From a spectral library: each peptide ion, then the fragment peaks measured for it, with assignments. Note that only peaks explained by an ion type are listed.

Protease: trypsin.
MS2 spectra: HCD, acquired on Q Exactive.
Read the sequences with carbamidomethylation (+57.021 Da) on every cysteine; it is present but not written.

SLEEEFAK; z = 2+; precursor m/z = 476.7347
84.045 6 imm. E-H2O
84.081 4 imm. K-NH3
86.097 61 imm. L/I
102.055 9 imm. E
120.081 6 imm. F
129.102 6 y1-H2O
130.086 17 y1-NH3
147.113 7 y1
173.128 100 a2
200.139 1 y2-H2O
201.123 16 b2
215.139 6 int. LE-CO
218.150 9 y2
241.082 4 int. EE-H2O
243.134 2 int. LE
259.093 3 int. EE
277.118 2 int. EF
365.217 7 y3
370.124 4 int. EEE-H2O
388.133 5 int. EEE
494.260 4 y4
623.303 7 y5
734.335 4 y6-H2O
752.345 21 y6
Estimated probability: 99%

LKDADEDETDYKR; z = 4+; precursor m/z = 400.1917
136.076 43 imm. Y
159.076 19 int. DA-CO
175.119 65 y1
187.071 17 int. DA
199.071 18 int. TD-H2O
217.082 63 int. TD
225.129 8 y3-NH3++
227.066 15 int. DE-H2O
233.642 100 y3++
242.186 13 b2
244.129 9 int. KD
245.077 43 int. DE
272.141 7 b5++
286.187 8 y2-NH3
291.155 15 y4++
302.098 13 int. DAD
303.214 46 y2
315.167 8 int. KDA
332.674 8 y5-H2O++
341.680 50 y5++
357.213 10 b3
397.195 74 y6-H2O++
406.201 21 y6++
428.251 12 b4
430.193 36 int. KDAD
454.709 9 y7-H2O++
463.715 45 y7++
466.277 68 y3
495.554 13 y12+++
519.231 41 y8-H2O++
528.237 9 y8++
543.277 20 b5
581.304 58 y4
585.749 10 y9++
678.781 9 y11++
682.351 63 y5
811.393 13 y6
926.420 9 y7
Estimated probability: 99%

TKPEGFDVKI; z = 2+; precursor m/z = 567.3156
84.045 31 imm. E-H2O
84.081 58 imm. K-NH3
86.097 100 imm. L/I
88.040 5 imm. D
102.055 10 imm. E
120.081 45 imm. F
132.102 6 y1
212.139 20 b2-H2O
230.150 41 b2
260.197 15 y2
284.123 6 int. PEG
320.124 5 int. GFD
359.265 12 y3
431.193 6 int. PEGF
452.742 16 y8++
546.220 35 int. PEGFD
645.287 18 int. PEGFDV
678.381 8 y6
775.360 6 b7
874.427 5 b8
886.467 5 y8-H2O
904.477 66 y8
Estimated probability: 98%

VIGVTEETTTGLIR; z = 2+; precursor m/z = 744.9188
129.102 22 int. GV-CO
143.118 4 int. IG-CO
157.097 6 int. GV
171.113 5 int. IG
175.119 18 y1
185.092 3 int. TT-H2O
185.165 100 a2
201.123 5 int. VT
203.103 6 int. TT
213.087 3 int. TE-H2O
213.160 54 b2
231.098 10 int. TE
240.134 7 int. GVT-H2O
258.145 10 int. GVT
270.181 74 b3
288.203 6 y2
341.255 22 a4
360.140 4 int. TEE
369.249 5 b4
371.229 3 int. IGVT
387.186 2 int. GVTE
458.309 7 y4
551.792 2 y10-H2O++
559.357 8 y5
629.835 3 y12-H2O++
660.404 13 y6
761.451 26 y7
872.484 3 y8-H2O
890.494 30 y8
1001.530 3 y9-H2O
1019.537 30 y9
1102.574 5 y10-H2O
1120.585 89 y10
1219.656 6 y11
1258.664 5 y12-H2O
1276.675 68 y12
Estimated probability: 99%